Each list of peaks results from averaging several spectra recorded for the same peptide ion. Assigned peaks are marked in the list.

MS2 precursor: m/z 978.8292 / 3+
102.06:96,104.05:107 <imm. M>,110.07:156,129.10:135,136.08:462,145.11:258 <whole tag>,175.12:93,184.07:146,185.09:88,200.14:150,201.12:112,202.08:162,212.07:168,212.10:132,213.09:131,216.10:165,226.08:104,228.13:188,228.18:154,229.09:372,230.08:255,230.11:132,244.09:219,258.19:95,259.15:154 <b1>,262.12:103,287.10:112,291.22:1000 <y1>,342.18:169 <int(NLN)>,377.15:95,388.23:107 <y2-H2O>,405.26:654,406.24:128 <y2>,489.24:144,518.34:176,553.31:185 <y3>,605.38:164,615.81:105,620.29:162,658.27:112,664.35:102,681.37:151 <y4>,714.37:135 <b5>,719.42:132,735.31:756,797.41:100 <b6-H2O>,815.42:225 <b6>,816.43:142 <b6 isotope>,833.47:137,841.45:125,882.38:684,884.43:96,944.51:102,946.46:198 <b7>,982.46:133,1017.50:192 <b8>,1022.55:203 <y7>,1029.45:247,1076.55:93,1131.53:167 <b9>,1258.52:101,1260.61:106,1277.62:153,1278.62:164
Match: (itraq4)-NNLNNTMANVNNINNINNIQFDK(itraq4), probability 0.99
Calculated mass: 2933.4657 Da
Order not fixed by the main ion series: N2-N5, V10-I16, N17-I19

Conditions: The analysed material came from Plasmodium falciparum. The spectra were recorded with HCD fragmentation.